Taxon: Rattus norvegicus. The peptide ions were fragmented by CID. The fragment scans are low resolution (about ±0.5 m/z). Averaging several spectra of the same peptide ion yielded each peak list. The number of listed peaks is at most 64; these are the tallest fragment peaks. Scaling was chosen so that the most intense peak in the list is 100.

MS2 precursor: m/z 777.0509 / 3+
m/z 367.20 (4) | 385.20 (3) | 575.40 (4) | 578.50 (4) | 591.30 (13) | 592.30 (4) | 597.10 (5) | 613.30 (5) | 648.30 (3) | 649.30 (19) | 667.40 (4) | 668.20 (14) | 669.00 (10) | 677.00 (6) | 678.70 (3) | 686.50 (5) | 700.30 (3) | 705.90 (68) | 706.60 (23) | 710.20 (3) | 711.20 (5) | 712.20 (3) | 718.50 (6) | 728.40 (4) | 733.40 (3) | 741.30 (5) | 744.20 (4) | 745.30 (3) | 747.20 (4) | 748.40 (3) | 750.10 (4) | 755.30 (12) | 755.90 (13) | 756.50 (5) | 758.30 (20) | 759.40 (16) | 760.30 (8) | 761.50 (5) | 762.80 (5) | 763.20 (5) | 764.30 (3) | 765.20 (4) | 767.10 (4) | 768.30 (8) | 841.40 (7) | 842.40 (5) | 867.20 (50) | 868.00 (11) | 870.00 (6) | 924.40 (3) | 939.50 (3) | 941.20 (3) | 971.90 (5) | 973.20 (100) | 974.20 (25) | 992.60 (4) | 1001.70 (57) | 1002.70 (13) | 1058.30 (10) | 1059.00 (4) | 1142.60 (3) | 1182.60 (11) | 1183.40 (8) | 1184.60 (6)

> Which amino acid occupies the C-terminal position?
Lysine, i.e. K.

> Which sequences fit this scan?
{"VDLGPDPSLVYRPDVDPEM(+15.99)AK": "99%"}

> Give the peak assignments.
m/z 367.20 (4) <b4-H2O> | 385.20 (3) <b4> | 575.40 (4) <none> | 578.50 (4) <none> | 591.30 (13) <y5> | 592.30 (4) <y5+i> | 597.10 (5) <none> | 613.30 (5) <none> | 648.30 (3) <none> | 649.30 (19) <y17^3> | 667.40 (4) <none> | 668.20 (14) <y18^3> | 669.00 (10) <none> | 677.00 (6) <none> | 678.70 (3) <none> | 686.50 (5) <none> | 700.30 (3) <none> | 705.90 (68) <none> | 706.60 (23) <y6> | 710.20 (3) <none> | 711.20 (5) <none> | 712.20 (3) <none> | 718.50 (6) <y12^2> | 728.40 (4) <none> | 733.40 (3) <none> | 741.30 (5) <none> | 744.20 (4) <none> | 745.30 (3) <none> | 747.20 (4) <none> | 748.40 (3) <none> | 750.10 (4) <none> | 755.30 (12) <none> | 755.90 (13) <none> | 756.50 (5) <none> | 758.30 (20) <none> | 759.40 (16) <none> | 760.30 (8) <none> | 761.50 (5) <none> | 762.80 (5) <none> | 763.20 (5) <none> | 764.30 (3) <none> | 765.20 (4) <none> | 767.10 (4) <none> | 768.30 (8) <none> | 841.40 (7) <none> | 842.40 (5) <none> | 867.20 (50) <y15^2> | 868.00 (11) <none> | 870.00 (6) <b16^2> | 924.40 (3) <none> | 939.50 (3) <none> | 941.20 (3) <none> | 971.90 (5) <none> | 973.20 (100) <y17^2> | 974.20 (25) <none> | 992.60 (4) <none> | 1001.70 (57) <y18^2> | 1002.70 (13) <none> | 1058.30 (10) <y19^2> | 1059.00 (4) <none> | 1142.60 (3) <none> | 1182.60 (11) <none> | 1183.40 (8) <none> | 1184.60 (6) <none>